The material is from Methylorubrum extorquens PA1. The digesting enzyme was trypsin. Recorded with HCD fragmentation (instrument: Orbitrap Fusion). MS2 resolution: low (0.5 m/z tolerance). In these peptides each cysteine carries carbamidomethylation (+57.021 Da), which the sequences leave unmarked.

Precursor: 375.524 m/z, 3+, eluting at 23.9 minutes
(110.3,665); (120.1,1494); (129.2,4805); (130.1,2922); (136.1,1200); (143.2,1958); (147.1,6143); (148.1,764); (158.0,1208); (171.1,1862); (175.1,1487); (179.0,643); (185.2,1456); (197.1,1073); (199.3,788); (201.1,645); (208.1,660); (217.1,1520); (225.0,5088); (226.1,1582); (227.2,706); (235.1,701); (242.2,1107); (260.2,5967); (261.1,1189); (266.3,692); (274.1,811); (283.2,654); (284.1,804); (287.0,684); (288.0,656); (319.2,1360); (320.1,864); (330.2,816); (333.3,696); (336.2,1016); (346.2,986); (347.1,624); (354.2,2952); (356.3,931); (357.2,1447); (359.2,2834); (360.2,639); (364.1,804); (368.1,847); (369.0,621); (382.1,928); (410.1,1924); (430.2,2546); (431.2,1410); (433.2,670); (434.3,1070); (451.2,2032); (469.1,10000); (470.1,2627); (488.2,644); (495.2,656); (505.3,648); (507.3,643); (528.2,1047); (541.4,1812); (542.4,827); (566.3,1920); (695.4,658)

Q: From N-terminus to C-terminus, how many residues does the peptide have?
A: The peptide has 10 residues.

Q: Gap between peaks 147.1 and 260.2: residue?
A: For a gap of 113.1, the match is leucine or isoleucine (L/I), with residue mass 113.1.

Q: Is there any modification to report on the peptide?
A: No modifications to list.

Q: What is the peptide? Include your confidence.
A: SHEDPEAVLK
Probability correct: 99%
Alternatives: none

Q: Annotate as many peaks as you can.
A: 129.2 is y1-18, 147.1 is y1, 197.1 is a2, 225.0 is b2, 235.1 is b4(2+), 242.2 is y2-18, 260.2 is y2, 284.1 is b5(2+), 354.2 is b3, 359.2 is y3, 360.2 is y3 M+1, 430.2 is y4, 433.2 is b8(2+), 451.2 is y8(2+) or b4-18, 469.1 is b4, 470.1 is b4 M+1, 566.3 is b5, 695.4 is b6

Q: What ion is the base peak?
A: It is b4 at m/z 469.1: the first 4 residues (SHED), charge 1+.

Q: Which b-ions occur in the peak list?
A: b2, b3, b4, b5, b6 and b8.